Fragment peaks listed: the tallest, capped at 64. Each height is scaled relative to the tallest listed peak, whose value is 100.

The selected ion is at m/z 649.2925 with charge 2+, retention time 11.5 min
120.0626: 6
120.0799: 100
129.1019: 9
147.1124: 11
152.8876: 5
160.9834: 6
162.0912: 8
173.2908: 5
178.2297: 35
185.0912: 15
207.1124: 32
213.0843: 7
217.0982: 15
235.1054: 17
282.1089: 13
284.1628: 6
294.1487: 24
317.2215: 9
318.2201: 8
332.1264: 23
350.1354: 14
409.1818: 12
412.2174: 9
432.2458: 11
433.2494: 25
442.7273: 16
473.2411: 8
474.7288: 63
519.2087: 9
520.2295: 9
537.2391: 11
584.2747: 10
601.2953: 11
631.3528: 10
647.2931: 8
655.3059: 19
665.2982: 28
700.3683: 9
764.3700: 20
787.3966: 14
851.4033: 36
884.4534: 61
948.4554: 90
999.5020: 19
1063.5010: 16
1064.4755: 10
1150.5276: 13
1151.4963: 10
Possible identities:
1) FSDPSVQQDM(+15.99)K	very strong, 99%
Modifications: oxidation on M10
Chemical formula: C54H84N14O21S
Calculated mass: 1296.5656 Da
Intensity explained: 73%
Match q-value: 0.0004
Peak annotations: Imm-F = 120.08, y8 = 948.46, y8++ = 474.73, y8-CH4SO = 884.45, y7 = 851.40, a2 = 207.11, y5 = 665.30, y2 = 294.15, b3-H2O = 332.13, y6 = 764.37, internal PSVQQD = 655.31, b2 = 235.11, y9 = 1063.50, b2-H2O = 217.10, y7-CH4SO = 787.40, b3 = 350.14, y10 = 1150.53, y3 = 409.18, y4 = 537.24, y5-CH4SO = 601.30, y1 = 147.11, b10 = 1151.50, y6-CH4SO = 700.37, y1-H2O = 129.10, y4-CH4SO = 473.24, y5-H2O = 647.29, internal PSV = 284.16

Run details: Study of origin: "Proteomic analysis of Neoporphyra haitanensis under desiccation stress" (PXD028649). Sample organism: Pyropia haitanensis. The sample: material: thalli; treatment: hydrated (control). The proteins had been digested by trypsin. The instrument in this experiment was Orbitrap Fusion Lumos; ions were fragmented by HCD.